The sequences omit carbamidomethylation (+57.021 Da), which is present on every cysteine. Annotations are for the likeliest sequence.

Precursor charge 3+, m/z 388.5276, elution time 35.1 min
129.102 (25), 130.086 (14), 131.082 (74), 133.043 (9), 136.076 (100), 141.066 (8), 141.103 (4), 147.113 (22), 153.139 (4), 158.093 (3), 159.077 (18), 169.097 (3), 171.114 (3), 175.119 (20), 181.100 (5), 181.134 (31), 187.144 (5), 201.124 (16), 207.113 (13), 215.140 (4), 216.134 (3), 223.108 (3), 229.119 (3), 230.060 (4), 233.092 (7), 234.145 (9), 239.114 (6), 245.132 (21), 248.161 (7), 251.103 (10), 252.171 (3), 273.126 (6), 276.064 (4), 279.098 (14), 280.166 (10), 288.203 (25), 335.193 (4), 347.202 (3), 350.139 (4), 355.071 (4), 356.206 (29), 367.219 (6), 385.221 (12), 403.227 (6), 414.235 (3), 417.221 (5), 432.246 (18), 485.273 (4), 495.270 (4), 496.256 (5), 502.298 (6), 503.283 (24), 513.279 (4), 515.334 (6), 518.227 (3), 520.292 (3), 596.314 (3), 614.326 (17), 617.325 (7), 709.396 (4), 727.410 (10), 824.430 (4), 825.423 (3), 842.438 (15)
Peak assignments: 147.113 y1 +K | 248.161 y2 +T | 385.221 y3 +H | 513.279 y4 +Q | 614.326 y5 +T | 727.410 y6 +L | 842.438 y7 +D | 159.077 b2 +SA | 129.102 y1-H2O | 130.086 y1-NH3 | 495.270 y4-H2O | 496.256 y4-NH3 | 596.314 y5-H2O | 709.396 y6-H2O | 824.430 y7-H2O | 141.066 b2-H2O | 131.082 a2 | 187.144 internal LT-CO | 201.124 internal DL-CO | 215.140 internal LT | 229.119 internal DL | 239.114 internal HT | 251.103 internal YD-CO | 279.098 internal YD | 136.076 imm. Y
Ranked matches:
#1 SAYDLTQHTK [99%]
Mods: none
Elemental formula: C50H78N14O18
Error: -0.8 ppm
Matched intensity: 55%
Bonds covered: 8 of 9
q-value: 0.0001
Order not shown by the fragments: S1-A2

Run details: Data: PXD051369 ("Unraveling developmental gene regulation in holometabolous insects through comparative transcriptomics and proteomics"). Sample source (organism): Bombyx mori. Sample conditions: material: whole animal; time: egg, freshly laid (white); stage: egg. Digestion protease: trypsin. The spectra come from Orbitrap Exploris 480, and fragmentation was by HCD.